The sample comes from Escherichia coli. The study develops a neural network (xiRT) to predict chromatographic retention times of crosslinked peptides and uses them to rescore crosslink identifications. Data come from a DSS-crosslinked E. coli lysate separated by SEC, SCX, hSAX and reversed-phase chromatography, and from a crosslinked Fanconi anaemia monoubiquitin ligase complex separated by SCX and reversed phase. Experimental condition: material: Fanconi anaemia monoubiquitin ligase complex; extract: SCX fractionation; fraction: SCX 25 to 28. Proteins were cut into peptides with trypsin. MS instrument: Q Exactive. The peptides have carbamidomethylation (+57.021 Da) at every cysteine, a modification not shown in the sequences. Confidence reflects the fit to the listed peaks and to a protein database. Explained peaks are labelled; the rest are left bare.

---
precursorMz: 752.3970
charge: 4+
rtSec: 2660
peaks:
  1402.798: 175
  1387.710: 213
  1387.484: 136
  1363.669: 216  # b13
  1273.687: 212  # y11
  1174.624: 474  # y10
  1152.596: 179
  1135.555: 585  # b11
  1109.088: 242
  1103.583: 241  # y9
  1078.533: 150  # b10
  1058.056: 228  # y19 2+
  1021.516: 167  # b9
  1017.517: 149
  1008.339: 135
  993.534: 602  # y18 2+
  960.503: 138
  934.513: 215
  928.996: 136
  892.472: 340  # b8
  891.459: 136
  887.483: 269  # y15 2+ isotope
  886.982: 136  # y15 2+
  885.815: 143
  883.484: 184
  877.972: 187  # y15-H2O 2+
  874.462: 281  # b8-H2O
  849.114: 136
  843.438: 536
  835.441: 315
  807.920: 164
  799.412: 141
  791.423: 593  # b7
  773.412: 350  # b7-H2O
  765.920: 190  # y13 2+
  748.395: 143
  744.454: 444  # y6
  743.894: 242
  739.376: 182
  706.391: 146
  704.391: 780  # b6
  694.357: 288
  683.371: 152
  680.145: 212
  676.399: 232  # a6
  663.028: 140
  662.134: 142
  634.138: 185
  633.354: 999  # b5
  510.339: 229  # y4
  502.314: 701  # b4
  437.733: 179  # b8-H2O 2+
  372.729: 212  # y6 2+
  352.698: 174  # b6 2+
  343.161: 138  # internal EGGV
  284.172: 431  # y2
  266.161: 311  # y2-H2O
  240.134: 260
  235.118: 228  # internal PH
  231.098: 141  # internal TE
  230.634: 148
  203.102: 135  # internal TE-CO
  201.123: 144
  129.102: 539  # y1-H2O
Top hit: RVVFMASTEGGVEIEKVAEETPHLIHK - 99%
Mods: none | Molecular formula: C133H216N36O41S | Calculated monoisotopic mass: 3005.5644 Da | Error: -1.8 ppm | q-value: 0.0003 | Taxon: Escherichia coli | Residues whose order the peaks leave open: R1-F4, E15-K16, E19-T21, P22-H23, H26-K27